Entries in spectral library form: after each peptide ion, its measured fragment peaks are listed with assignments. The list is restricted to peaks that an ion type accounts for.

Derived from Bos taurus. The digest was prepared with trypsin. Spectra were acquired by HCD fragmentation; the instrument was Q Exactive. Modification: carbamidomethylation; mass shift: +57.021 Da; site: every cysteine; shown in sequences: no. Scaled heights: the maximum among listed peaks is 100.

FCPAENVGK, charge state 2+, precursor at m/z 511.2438
m/z 147.113, Int. 12 "y1"
m/z 204.134, Int. 6 "y2"
m/z 280.111, Int. 11 "a2"
m/z 308.106, Int. 23 "b2"
m/z 357.692, Int. 14 "y7²⁺"
m/z 412.181, Int. 11 "internal-PAEN"
m/z 417.248, Int. 6 "y4"
m/z 437.708, Int. 8 "y8²⁺"
m/z 546.286, Int. 5 "y5"
m/z 617.322, Int. 8 "y6"
m/z 714.378, Int. 100 "y7"
Certainty: 0.99

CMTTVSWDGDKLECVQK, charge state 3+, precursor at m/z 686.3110
m/z 147.113, Int. 73 "y1"
m/z 159.092, Int. 100 "imm. W"
m/z 258.144, Int. 18 "y2-NH3"
m/z 264.084, Int. 60 "a2"
m/z 292.080, Int. 37 "b2"
m/z 393.127, Int. 25 "b3"
m/z 486.256, Int. 89 "internal-DKLE"
m/z 663.313, Int. 23 "y5"
m/z 680.299, Int. 23 "prec-H2O³⁺"
m/z 732.845, Int. 69 "y12²⁺"
m/z 782.378, Int. 40 "y13²⁺"
m/z 832.895, Int. 22 "y14²⁺"
m/z 874.425, Int. 23 "y15-H2O²⁺"
m/z 883.426, Int. 93 "y15²⁺"
Certainty: 0.99